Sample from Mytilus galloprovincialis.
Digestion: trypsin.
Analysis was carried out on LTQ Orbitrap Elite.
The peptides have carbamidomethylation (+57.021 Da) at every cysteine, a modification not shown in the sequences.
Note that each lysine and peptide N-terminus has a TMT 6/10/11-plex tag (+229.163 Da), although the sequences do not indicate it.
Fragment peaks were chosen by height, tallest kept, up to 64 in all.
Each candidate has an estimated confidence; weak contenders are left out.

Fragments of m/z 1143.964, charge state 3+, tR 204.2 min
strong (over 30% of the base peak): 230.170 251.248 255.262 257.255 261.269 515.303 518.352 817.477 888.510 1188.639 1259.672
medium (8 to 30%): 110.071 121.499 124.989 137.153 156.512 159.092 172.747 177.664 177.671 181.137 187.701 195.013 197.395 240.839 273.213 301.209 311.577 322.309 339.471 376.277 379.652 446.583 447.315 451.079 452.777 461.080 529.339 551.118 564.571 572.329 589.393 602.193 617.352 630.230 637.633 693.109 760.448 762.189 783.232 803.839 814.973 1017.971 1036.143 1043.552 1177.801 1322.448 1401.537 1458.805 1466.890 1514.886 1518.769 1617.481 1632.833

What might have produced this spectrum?
AVDGIVGSDKIDAVLCVAGGWAGGNAAAK - almost certain

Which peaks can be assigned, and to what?
- 159.092: imm(W)
- 230.170: tag ion
- 273.213: a1+
- 301.209: b1+
- 376.277: y1+
- 447.315: y2+
- 515.303: b3+
- 518.352: y3+
- 572.329: b4+
- 589.393: y4+
- 617.352: GSDK internal
- 760.448: y6+
- 814.973: b12++
- 817.477: y7+
- 888.510: y8+
- 1043.552: b9+
- 1188.639: y11+
- 1259.672: y12+
- 1518.769: y14+

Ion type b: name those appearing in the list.
b1, b3, b4, b9 and b12.

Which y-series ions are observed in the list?
y1, y2, y3, y4, y6, y7, y8, y11, y12 and y14.

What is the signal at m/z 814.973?
It is b12++ at m/z 814.973: the first 12 residues (AVDGIVGSDKID), charge 2+.